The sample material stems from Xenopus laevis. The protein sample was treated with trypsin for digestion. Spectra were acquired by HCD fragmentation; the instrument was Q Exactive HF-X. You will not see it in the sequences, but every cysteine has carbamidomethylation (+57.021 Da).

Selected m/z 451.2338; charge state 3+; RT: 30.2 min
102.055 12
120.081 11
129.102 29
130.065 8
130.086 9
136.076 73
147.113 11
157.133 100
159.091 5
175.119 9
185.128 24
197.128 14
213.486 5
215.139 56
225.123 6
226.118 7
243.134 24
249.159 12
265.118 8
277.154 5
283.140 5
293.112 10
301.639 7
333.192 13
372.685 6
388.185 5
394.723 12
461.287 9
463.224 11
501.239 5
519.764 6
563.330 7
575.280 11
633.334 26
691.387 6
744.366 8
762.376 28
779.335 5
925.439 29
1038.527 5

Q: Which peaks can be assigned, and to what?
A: 147.113 = y1 +K, 333.192 = y2 +W, 461.287 = y3 +K, 633.334 = y5 +GD, 762.376 = y6 +E, 925.439 = y7 +Y, 463.224 = y7^2+, 1038.527 = y8 +L, 519.764 = y8^2+, 185.128 = b2 +AL, 129.102 = y1-H2O, 130.086 = y1-NH3, 744.366 = y6-H2O, 372.685 = y6-H2O^2+, 575.280 = y9-H2O^2+, 157.133 = a2, 215.139 = internal LE-CO, 225.123 = internal LE-H2O, 243.134 = internal LE, 249.159 = internal LY-CO, 265.118 = internal YE-CO, 277.154 = internal LY, 293.112 = internal YE, 102.055 = imm E, 136.076 = imm Y, 159.091 = imm W

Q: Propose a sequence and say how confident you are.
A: ALELYEGDKWK
ID confidence: near certain, 99%

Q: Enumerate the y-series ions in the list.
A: y1, y2, y3, y5, y6, y7 and y8.

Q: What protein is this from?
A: MGC82985 protein (p3h4.L, Q6DCG5), residues 42 to 52 (shared; other genes: 1).

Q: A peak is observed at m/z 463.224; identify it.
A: You are looking at y7^2+ at m/z 463.224, which corresponds to the last 7 residues (YEGDKWK), charge 2+.

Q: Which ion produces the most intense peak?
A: The peak at m/z 157.133 is the ion a2, which here means the first 2 residues (AL), charge 1+, minus CO.